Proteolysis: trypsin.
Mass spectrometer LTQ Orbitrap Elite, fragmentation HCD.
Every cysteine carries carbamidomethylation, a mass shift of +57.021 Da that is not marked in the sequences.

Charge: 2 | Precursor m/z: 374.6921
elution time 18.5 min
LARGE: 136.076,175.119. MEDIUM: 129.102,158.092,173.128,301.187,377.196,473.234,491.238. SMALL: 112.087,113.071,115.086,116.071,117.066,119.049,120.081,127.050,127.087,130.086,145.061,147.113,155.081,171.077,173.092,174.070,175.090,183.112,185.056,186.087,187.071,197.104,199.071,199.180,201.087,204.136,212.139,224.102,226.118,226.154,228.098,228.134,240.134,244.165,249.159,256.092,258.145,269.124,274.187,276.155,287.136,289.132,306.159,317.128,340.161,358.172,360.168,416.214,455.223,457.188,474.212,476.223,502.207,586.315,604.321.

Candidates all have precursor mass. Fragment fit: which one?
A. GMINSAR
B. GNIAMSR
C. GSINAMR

C, which is GSINAMR.

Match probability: 95%
What each peak is:
imm(R-NH3): 112.087
a2: 117.066
b2-H2O: 127.050
b2: 145.061
y1-NH3: 158.092
y1: 175.119
b3-H2O: 240.134
b3: 258.145
y2-NH3: 289.132
y2: 306.159
int NAM: 317.128
y3-NH3: 360.168
y3: 377.196
y4-NH3: 474.212
y4: 491.238
y5: 604.321